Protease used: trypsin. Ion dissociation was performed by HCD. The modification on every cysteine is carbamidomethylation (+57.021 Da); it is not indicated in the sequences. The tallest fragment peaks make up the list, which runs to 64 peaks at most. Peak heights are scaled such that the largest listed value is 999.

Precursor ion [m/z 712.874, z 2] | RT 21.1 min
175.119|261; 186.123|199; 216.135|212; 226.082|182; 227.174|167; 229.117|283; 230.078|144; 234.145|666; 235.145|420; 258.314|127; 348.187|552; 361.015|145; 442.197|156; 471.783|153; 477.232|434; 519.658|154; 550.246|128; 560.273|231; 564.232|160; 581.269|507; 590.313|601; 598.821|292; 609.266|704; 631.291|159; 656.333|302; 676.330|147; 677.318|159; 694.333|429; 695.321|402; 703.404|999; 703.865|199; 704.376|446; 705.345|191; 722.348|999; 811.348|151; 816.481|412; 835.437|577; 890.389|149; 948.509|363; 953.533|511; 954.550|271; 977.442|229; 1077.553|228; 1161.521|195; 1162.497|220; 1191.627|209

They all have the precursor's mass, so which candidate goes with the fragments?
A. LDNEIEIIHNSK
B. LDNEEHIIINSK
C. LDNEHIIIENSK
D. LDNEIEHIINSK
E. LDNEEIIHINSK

Choose C, LDNEHIIIENSK. Matched fragment ions of the b and y series: 7 for A, 7 for B, 15 for C, 7 for D and 7 for E.

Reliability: 99%
Interpreted peaks: 234.15 is y2, 348.19 is y3, 477.23 is y4, 590.31 is y5, 703.40 is y6, 816.48 is y7, 953.53 is y8, 598.82 is y10^2, 656.33 is y11^2, 229.12 is b2, 609.27 is b5, 722.35 is b6, 835.44 is b7, 948.51 is b8, 1077.55 is b9, 216.14 is y2-18, 581.27 is a5, 703.87 is p-18^2, 227.17 is internal II, 230.08 is internal DN